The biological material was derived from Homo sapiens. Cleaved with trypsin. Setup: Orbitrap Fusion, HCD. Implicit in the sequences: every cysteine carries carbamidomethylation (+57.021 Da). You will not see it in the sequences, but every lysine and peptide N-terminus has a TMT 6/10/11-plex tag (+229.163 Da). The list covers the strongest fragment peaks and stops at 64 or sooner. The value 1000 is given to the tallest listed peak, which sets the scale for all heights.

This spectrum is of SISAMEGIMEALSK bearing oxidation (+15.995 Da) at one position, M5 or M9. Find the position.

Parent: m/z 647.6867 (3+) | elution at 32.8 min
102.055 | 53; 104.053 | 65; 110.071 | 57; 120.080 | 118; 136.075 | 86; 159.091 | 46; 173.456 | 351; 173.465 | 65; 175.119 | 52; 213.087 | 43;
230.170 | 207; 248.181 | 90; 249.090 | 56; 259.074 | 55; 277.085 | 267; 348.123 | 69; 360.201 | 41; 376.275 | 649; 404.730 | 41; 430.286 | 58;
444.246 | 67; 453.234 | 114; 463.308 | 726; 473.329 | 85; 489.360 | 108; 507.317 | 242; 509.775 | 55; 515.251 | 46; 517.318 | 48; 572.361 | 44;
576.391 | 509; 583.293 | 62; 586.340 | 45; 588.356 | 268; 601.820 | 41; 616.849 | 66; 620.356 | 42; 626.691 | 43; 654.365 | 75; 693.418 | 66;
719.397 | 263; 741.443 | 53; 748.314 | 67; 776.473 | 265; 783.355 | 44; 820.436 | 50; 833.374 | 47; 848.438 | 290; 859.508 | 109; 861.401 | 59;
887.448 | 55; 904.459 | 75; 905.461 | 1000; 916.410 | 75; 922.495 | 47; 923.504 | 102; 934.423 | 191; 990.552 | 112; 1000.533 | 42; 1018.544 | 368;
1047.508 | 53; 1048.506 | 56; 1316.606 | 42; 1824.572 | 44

The residue carrying it is M9: SISAMEGIM[+15.9949]EALSK. A modification at M9 accounts for b(6) at 848.438, b(7) at 905.461 and b(8) at 1018.544, whereas one at M5 does not.

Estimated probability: 99%
What each peak is: b(7) = 905.461; y(2) = 463.308; y(1) = 376.275; y(3) = 576.391; b(8) = 1018.544; b(6) = 848.438; b(4) = 588.356; internal M[+15.9949]E = 277.085; y(5) = 776.473; b(5) = 719.397; cleaved tag = 230.170; a(8) = 990.552; y(6)-64 = 859.508; y(6) = 923.504; internal M[+15.9949]EA = 348.123; imm(M) = 104.053; b(2) = 430.286; internal M[+15.9949]E-28 = 249.090; internal M[+15.9949]E-18 = 259.074; b(7)-18 = 887.448; imm(E) = 102.055; b(3) = 517.318; b(8)-18 = 1000.533